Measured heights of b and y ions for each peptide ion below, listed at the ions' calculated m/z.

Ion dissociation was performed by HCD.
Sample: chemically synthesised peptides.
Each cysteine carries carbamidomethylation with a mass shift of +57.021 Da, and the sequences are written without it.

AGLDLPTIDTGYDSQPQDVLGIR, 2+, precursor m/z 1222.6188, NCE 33
897.5153, 100 y8
1112.6058, 72 y10
557.3770, 56 y5
357.1768, 51 b4
1663.7922, 51 y15
175.1190, 49 y1
1548.7653, 43 y14
1447.7175, 38 y13
1974.9767, 37 y18
1227.6328, 30 y11
1390.6962, 22 y12
345.2245, 21 y3
458.3085, 19 y4
242.1499, 17 b3
672.4039, 13 y6
1776.8762, 12 y16
470.2609, 10 b5
668.3614, 9 b7
1877.9240, 8 y17
1025.5739, 7 y9
724.3624, 7 y13(2+)
129.0659, 6 b2

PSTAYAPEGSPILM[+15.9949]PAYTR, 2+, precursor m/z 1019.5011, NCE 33
1447.7250, 100 y13
357.1768, 62 b4
607.3198, 50 y5
520.2402, 43 b5
286.1397, 38 b3
175.1190, 38 y1
1221.6296, 32 y11
1077.5762, 29 y9
185.0921, 23 b2
591.2773, 21 b6
754.3552, 20 y6
1518.7621, 14 y14
439.2299, 13 y3

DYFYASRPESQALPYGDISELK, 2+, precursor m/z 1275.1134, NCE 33
1528.7067, 100 b13
1021.5201, 71 y9
260.1969, 41 y2
476.2715, 37 y4
1415.6227, 28 b12
903.3995, 26 b7
589.3555, 23 y5
426.1660, 19 b3
761.4039, 19 y7
1960.8712, 19 b17
147.1128, 18 y1
279.0975, 13 b2
1344.5854, 12 b11